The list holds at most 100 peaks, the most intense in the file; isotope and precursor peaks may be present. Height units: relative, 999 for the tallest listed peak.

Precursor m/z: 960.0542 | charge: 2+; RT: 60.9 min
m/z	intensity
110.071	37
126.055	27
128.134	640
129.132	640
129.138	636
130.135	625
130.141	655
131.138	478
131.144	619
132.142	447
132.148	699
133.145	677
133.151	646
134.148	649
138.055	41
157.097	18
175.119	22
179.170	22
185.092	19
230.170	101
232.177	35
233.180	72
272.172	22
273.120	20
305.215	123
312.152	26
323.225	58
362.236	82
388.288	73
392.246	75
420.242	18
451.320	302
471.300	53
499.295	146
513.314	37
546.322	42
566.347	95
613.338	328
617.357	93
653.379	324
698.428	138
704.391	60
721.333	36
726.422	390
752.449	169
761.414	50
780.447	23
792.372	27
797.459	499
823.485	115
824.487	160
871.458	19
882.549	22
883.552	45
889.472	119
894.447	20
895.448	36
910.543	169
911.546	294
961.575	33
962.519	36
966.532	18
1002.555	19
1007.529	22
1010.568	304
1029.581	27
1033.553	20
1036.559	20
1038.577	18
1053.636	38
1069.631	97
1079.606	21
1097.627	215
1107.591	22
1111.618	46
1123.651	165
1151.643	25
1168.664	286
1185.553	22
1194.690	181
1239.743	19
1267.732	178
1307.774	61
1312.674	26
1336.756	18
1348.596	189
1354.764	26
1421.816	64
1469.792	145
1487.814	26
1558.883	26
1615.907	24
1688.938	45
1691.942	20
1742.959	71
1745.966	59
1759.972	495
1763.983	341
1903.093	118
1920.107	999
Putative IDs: {"[TMTpro]-GHNIALWAVSDK[TMTpro]": "near certain, 99%"}
Modified residues: a TMTpro tag on the N-terminus and a TMTpro tag on K12; Elemental formula: C75[13C]14H141N19[15N]4O23; Precursor mass error: +0.9 ppm; Share of listed intensity explained: 62%; Cleavages seen: 11 of 11; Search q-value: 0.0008; Order not fixed by the main ion series: none
Annotated peaks: reporter ion 132.148; reporter ion 133.145; reporter ion 130.141; reporter ion 134.148; reporter ion 133.151; reporter ion 128.134; reporter ion 129.132; reporter ion 129.138; reporter ion 130.135; reporter ion 131.144; b5+ 797.459; reporter ion 131.138; reporter ion 132.142; b4+ 726.422; b3+ 613.338; y3+ 653.379; y1+ 451.320; y4+ 752.449; b6+ 910.543; b2+ 499.295; a4+ 698.428; whole tag 305.215; y5+ 823.485; y2+ 566.347; b1+ 362.236; a2+ 471.300; imm. H 110.071; a6+ 882.549

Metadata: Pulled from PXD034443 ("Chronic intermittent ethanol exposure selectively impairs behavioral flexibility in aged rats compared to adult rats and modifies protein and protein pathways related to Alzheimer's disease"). Biological source: Rattus norvegicus. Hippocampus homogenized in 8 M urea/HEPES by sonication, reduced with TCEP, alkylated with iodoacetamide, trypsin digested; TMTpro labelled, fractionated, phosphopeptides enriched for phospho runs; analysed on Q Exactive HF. Sample conditions: material: hippocampus; time: aged (70 weeks old at start); tmt mix: ethanol gavage and water gavage rats; fraction: 12. Digestion was done with trypsin. The instrument in this experiment was Q Exactive HF.